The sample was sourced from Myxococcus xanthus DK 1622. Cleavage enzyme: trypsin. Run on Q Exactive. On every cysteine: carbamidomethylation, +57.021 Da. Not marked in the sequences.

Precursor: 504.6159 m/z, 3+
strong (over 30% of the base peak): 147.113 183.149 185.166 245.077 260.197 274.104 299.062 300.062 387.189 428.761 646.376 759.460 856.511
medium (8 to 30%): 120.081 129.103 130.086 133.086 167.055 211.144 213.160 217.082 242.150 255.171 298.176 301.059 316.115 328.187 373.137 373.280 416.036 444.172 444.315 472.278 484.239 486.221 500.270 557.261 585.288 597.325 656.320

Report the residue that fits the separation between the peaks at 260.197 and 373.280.
They sit 113.083 apart, and that matches leucine or isoleucine (L/I) (residue mass 113.084).

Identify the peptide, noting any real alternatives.
1. LVDEAGAPLSDALLK (confidence 99%)

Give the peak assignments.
{"129.103": "y1-H2O", "130.086": "y1-NH3", "147.113": "y1", "183.149": "int. PL-CO", "185.166": "a2", "211.144": "int. PL", "213.160": "b2", "217.082": "int. DE-CO", "245.077": "int. DE", "260.197": "y2", "274.104": "int. SDA", "298.176": "int. PLS", "316.115": "int. DEA", "328.187": "b3", "373.137": "int. DEAG", "373.280": "y3", "387.189": "int. LSDA", "428.761": "y8++", "444.315": "y4", "484.239": "int. PLSDA", "585.288": "b6", "597.325": "int. PLSDAL", "646.376": "y6", "656.320": "b7", "759.460": "y7", "856.511": "y8"}

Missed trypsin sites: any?
None.